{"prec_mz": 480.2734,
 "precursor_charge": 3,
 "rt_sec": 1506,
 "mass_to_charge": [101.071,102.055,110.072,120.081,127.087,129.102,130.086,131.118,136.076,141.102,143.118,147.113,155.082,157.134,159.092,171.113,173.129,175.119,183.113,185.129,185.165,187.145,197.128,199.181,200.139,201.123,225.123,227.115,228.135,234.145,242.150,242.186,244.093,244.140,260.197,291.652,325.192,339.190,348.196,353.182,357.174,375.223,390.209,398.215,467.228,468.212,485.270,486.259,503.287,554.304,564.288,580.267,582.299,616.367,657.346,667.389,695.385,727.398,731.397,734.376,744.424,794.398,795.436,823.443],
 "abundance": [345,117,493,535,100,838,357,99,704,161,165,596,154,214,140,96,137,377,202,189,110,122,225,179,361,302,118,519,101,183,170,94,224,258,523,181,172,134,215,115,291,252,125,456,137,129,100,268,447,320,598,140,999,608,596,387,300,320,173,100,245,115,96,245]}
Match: SRPGPSLQIQDLK (prob. 99%)
PTMs: none | Elemental formula: C62H107N19O20
Peaks accounted for:
582.299 b6
129.102 y1-H2O
616.367 y5
564.288 b6-H2O
147.113 y1
260.197 y2
227.115 b2-NH3
398.215 b4
503.287 y4
667.389 y12-H2O^2+
130.086 y1-NH3
101.071 imm Q
727.398 y6-NH3
554.304 a6
201.123 SL internal
695.385 b7
357.174 IQD internal
486.259 y4-NH3
244.140 b2
375.223 y3
823.443 b8
744.424 y6
244.093 QD internal
348.196 b7^2+
183.113 SL-H2O internal
291.652 b6^2+
242.150 LQ internal
155.082 PG internal
173.129 SL-CO internal
339.190 b7-H2O^2+
485.270 y4-H2O
127.087 PG-CO internal
242.186 y2-H2O

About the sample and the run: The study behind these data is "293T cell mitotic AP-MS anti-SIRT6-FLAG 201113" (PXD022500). Sample origin: Homo sapiens. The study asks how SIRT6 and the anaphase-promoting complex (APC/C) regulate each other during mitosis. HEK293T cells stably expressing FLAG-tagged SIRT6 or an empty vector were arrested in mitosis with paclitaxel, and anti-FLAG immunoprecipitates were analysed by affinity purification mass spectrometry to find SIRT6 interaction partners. Sample conditions: strain: HEK293T; material: cells; treatment: paclitaxel (mitotic arrest); time: mitosis; medium: DMEM with 10% fetal bovine serum; extract: anti-FLAG immunoprecipitation, in-gel digest. Enzymatic digestion was performed using trypsin. These are HCD spectra acquired on Q Exactive HF.